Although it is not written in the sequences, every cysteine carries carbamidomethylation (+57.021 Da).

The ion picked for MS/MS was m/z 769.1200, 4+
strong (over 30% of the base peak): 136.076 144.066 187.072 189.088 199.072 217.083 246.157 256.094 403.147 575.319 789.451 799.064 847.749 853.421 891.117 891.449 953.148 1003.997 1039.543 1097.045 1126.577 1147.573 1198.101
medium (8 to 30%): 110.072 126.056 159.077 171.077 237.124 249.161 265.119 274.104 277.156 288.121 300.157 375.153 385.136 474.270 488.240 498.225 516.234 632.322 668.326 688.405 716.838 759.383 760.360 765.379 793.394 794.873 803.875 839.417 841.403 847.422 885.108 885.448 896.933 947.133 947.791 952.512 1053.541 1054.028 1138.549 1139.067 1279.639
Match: DTGEIYTTSVTLDREEHSSYTLTVEAR [high, 99%]
Molecular formula: C130H205N35O51 | Monoisotopic mass: 3072.4524 Da | Precursor error: -0.5 ppm | Cleavages seen: 21 of 26 | Protein match: Desmoglein-2 (DSG2, Q14126) | Taxon: Homo sapiens | Precursor neutral mass: 3072.451 Da | Residues the ladder does not order: D1-T2, T11-L12, R14-E15, V24-E25, A26-R27
Labelled peaks:
110.072	imm(H)
136.076	imm(Y)
159.077	internal-TG
187.072	internal-GE
189.088	a2
199.072	b2-H2O
217.083	b2
237.124	internal-YT-CO
246.157	y2
249.161	internal-IY-CO
256.094	b3-H2O
265.119	internal-YT
274.104	b3
277.156	internal-IY
288.121	internal-TGE
300.157	internal-GEI
375.153	a4
385.136	b4-H2O
403.147	b4
474.270	y4
488.240	a5
498.225	b5-H2O
516.234	b5
575.319	y5
632.322	y11^2
688.405	y6
765.379	y20^3
789.451	y7
799.064	y21^3
839.417	y14^2
841.403	b15^2
853.421	y22^3
891.117	y23^3
891.449	y23^3 iso1
896.933	y15^2
952.512	y8
953.148	y25^3
1003.997	y17^2
1039.543	y9
1053.541	y18^2
1097.045	y19^2
1126.577	y10
1139.067	y20-NH3^2
1147.573	y20^2
1198.101	y21^2
1279.639	y22^2

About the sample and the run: Taxonomy: Homo sapiens. Enzyme: trypsin. Precursor fragmentation: HCD.